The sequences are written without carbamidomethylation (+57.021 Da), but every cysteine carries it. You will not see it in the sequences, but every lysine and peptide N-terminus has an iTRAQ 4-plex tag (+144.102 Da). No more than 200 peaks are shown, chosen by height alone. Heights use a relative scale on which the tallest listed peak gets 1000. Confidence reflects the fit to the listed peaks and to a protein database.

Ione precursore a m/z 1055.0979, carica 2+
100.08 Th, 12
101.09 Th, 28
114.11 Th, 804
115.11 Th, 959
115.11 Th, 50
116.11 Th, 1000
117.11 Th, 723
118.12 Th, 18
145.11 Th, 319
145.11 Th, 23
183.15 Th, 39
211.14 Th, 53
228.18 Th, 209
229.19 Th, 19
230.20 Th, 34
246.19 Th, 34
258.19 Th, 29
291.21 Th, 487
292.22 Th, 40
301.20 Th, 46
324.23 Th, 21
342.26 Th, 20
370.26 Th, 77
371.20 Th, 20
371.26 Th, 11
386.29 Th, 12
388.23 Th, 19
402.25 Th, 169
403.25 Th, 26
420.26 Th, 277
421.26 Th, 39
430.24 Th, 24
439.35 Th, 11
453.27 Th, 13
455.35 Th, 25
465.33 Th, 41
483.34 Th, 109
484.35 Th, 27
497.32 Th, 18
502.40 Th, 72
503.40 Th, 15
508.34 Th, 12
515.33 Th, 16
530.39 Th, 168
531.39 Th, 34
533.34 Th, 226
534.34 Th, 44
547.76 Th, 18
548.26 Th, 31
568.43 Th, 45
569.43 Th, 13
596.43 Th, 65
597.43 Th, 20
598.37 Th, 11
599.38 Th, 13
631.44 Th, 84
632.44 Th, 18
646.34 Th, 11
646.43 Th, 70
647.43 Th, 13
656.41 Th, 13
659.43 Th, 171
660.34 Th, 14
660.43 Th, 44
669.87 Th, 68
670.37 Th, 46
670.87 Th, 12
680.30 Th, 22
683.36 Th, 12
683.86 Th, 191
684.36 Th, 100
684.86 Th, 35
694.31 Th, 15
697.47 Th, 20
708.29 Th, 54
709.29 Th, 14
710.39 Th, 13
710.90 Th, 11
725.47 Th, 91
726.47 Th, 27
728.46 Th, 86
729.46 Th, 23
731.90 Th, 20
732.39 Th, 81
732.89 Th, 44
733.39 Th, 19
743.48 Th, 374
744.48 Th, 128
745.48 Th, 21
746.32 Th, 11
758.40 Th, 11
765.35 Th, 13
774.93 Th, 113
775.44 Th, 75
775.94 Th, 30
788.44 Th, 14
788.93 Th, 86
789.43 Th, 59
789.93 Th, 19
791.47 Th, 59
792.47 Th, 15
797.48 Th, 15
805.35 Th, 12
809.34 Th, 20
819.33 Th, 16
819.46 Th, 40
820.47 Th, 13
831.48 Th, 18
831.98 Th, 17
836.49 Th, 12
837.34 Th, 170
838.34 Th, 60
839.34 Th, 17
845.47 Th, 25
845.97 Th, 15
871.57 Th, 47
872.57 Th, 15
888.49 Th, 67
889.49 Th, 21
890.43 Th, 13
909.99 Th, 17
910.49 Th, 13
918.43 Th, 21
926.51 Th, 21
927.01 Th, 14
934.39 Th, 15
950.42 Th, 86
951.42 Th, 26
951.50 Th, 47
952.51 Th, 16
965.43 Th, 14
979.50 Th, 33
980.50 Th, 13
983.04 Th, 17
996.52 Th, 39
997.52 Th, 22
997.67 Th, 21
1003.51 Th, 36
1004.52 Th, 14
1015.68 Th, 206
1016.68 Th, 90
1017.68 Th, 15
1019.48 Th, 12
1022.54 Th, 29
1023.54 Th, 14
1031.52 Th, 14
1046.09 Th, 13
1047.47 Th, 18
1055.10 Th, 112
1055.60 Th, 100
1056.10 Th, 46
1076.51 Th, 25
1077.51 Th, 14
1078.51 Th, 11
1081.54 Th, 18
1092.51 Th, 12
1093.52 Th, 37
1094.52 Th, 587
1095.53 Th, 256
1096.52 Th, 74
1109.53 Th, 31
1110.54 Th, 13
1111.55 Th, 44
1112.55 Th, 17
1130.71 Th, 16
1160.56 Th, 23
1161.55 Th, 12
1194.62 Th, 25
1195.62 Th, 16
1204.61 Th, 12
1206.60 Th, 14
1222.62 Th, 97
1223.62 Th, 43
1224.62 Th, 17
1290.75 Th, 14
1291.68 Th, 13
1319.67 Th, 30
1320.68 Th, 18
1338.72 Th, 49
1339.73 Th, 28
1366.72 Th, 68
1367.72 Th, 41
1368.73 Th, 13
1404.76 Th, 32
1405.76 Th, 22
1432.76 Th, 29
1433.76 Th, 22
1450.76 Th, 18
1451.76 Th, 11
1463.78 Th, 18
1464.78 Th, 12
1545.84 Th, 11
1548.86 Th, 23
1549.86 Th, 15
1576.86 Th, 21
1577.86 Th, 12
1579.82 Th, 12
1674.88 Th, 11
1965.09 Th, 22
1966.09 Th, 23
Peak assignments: tag reporter 114.11, tag reporter 115.11, tag reporter 115.11, tag reporter 116.11, tag reporter 117.11, tag reporter M+1 118.12, intact tag 145.11, PL-CO internal 183.15, PL internal 211.14, a1 230.20, b1 258.19, y1 291.21, y1 M+1 292.22, PLL internal 324.23, KP-CO internal 342.26, KP internal 370.26, KP internal M+1 371.26, DK internal 388.23, y2-H2O 402.25, y2-H2O M+1 403.25, y2 420.26, y2 M+1 421.26, PLLE internal 453.27, KPL internal 483.34, KPL internal M+1 484.35, a2 502.40, a2 M+1 503.40, y6²⁺ 508.34, y3-H2O 515.33, b2 530.39, b2 M+1 531.39, y3 533.34, y3 M+1 534.34, b6²⁺ 547.76, CDK internal 548.26, KPLL internal 596.43, KPLL internal M+1 597.43, DKPL internal 598.37, a3 631.44, a3 M+1 632.44, y4 646.43, y4 M+1 647.43, b3 659.43, b3 M+1 660.43, b7²⁺ 683.86, b7²⁺ M+1 684.36, b7²⁺ M+2 684.86, CCDK internal 708.29, CCDK internal M+1 709.29, y5-H2O 725.47, y5-H2O M+1 726.47, b8²⁺ 732.39, b8²⁺ M+1 732.89, b8²⁺ M+2 733.39, y5 743.48, y5 M+1 744.48, y5 M+2 745.48, b9²⁺ 788.93, b9²⁺ M+1 789.43, b9²⁺ M+2 789.93, a4 791.47, a4 M+1 792.47, b4 819.46, b4 M+1 820.47, b10²⁺ 845.47, b10²⁺ M+1 845.97, b11²⁺ 909.99, b11²⁺ M+1 910.49, y11²⁺ 926.51, y11²⁺ M+1 927.01, a5 951.50, a5 M+1 952.51, b5 979.50, b5 M+1 980.50, y6-H2O 997.67, y6 1015.68, y6 M+1 1016.68, y6 M+2 1017.68, p-H2O²⁺ 1046.09, p²⁺ 1055.10, p²⁺ M+1 1055.60, p²⁺ M+2 1056.10, b6-H2O 1076.51, b6-H2O M+1 1077.51, b6-H2O M+2 1078.51, b6 1094.52, b6 M+1 1095.53, b6 M+2 1096.52, a7 1338.72, a7 M+1 1339.73, b7 1366.72, b7 M+1 1367.72, b7 M+2 1368.73, y9-H2O 1432.76, y9-H2O M+1 1433.76, y9 1450.76, y9 M+1 1451.76, b8 1463.78, b8 M+1 1464.78, a9 1548.86, a9 M+1 1549.86, b9 1576.86, b9 M+1 1577.86, y10 1579.82
First choice: LKECCDKPLLEK, probability 0.99
Mods: only the fixed ones
Molecular formula: C81[13C]12H161N21[15N]4O25S2
Calculated mass: 2108.1821 Da
Error: -0.4 ppm
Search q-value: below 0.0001
Stretches of unproven order: none

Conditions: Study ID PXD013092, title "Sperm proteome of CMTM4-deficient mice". The sample was taken from Mus musculus. Conditions of this sample: material: sperm; itraq mix: Cmtm4 knockout and wild type. Digested with trypsin. The measurements were made on Q Exactive.